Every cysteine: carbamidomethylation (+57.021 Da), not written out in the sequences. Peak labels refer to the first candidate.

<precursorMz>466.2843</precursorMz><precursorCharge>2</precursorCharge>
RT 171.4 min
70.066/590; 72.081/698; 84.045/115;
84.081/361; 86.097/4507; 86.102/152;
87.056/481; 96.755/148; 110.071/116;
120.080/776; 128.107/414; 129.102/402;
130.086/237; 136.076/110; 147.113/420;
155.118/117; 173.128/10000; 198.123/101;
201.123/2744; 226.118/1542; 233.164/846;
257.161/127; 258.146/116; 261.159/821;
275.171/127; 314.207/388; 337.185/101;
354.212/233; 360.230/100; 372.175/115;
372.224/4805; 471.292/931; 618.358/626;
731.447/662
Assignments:
147.113  y_1+
275.171  y_2+
372.224  y_3+
471.292  y_4+
618.358  y_5+
731.447  y_6+
201.123  b_2+
314.207  b_3+
129.102  y_1-H2O+
130.086  y_1-NH3+
257.161  y_2-H2O+
258.146  y_2-NH3+
354.212  y_3-H2O+
173.128  a_2+
198.123  int PQ-CO
226.118  int PQ
233.164  int LF-CO
261.159  int LF
360.230  int LFV
70.066  immonium P
72.081  immonium V
84.045  immonium Q-NH3
84.081  immonium K-NH3
86.097  immonium L/I
120.080  immonium F
Sequence: SILFVPQK
Probability correct: 0.99
Modifications: none; Formula: C45H74N10O11; Calculated mass: 930.5539 Da; Matched intensity: 95%; Bond coverage: 6 of 7; Stretches of unproven order: S1-I2

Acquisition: The specimen is from Trichoplax sp. H2. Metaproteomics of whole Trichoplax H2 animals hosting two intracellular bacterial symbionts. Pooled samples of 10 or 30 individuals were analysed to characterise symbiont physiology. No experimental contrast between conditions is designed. The proteins underwent trypsin digestion. Spectra were acquired by HCD fragmentation; the instrument was Q Exactive.